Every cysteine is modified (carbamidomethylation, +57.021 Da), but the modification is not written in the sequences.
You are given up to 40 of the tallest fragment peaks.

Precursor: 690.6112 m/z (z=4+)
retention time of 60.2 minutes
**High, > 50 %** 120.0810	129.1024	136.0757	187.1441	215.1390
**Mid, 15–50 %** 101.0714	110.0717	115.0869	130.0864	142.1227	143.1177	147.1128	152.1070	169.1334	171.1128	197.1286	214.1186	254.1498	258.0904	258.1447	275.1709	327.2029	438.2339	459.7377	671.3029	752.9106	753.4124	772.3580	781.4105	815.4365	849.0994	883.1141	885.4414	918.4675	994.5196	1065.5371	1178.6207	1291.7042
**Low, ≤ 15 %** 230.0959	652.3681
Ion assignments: {"immonium Q": 101.0714, "immonium H": 110.0717, "immonium F": 120.0810, "y1-H2O": 129.1024, "y1-NH3": 130.0864, "immonium Y": 136.0757, "internal IG-CO": 143.1177, "y1": 147.1128, "internal IG": 171.1128, "a2": 187.1441, "b2-H2O": 197.1286, "internal VN": 214.1186, "b2": 215.1390, "internal PC-CO": 230.0959, "internal PC": 258.0904, "y2-NH3": 258.1447, "y2": 275.1709, "internal IGGV": 327.2029, "y3": 438.2339, "y7++": 459.7377, "y5": 652.3681, "y13++": 752.9106, "y13++ iso1": 753.4124, "y6": 781.4105, "y22+++": 849.0994, "b8": 885.4414, "y7": 918.4675, "y8": 1065.5371, "y9": 1178.6207, "y10": 1291.7042}
Match: LTADDRVNPCIGGVILFHETLYQK - 0.99
Modified residues: only the fixed ones
Elemental formula: C123H195N33O37S
Precursor mass error: +1.6 ppm
Precursor neutral mass: 2758.416 Da
Peptide ends: one end was not made by the enzyme
Residues the ladder does not order: L1-T2, A3-N8, P9-I11, G12-V14, T20-L21

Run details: Organisms in this study: Homo sapiens and Mus musculus. Recorded for this sample: strain: 4T1 (breast cancer cell line); material: exosomes from cell culture supernatant; extract: sequential ultracentrifugation, tryptic digest. Proteins were cut into peptides with trypsin. Ion dissociation was performed by HCD.